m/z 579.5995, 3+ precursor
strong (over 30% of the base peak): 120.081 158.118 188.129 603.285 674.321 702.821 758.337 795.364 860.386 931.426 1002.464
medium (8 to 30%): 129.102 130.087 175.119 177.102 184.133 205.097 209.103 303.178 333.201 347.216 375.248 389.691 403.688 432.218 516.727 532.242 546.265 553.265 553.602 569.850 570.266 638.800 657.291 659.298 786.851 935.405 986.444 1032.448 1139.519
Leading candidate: FGQGAHHAAGQ(deam)AGNEAGR (confidence 99%)
Modified residues: deamidation on Q11
Precursor mass error: -0.5 ppm
Bonds covered: 14 of 17
From protein: Suprabasin (SBSN, Q6UWP8)
Taxon: Homo sapiens
Neutral mass: 1735.777 Da
What each peak is: 120.081 F immonium, 175.119 y1, 177.102 a2, 205.097 b2, 209.103 int AH, 303.178 y3, 403.688 b8^2+, 432.218 y4, 532.242 b11^2+, 546.265 y5, 570.266 y12^2+, 603.285 y6, 638.800 y13^2+, 657.291 y7-17, 674.321 y7, 702.821 y15^2+, 758.337 y16-17^2+, 786.851 y17-17^2+, 795.364 y17^2+, 860.386 y9, 931.426 y10, 1002.464 y11, 1139.519 y12

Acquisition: Taxon: Homo sapiens. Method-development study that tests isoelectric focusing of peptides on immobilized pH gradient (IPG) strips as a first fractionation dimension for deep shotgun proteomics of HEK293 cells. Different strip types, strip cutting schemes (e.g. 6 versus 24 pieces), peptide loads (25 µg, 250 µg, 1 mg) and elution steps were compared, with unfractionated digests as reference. Experimental condition: run type: fraction series; strain: HEK293; material: cells; dose: 250 µg peptide; fraction: 06. The protein sample was treated with trypsin for digestion. Precursors were fragmented using HCD.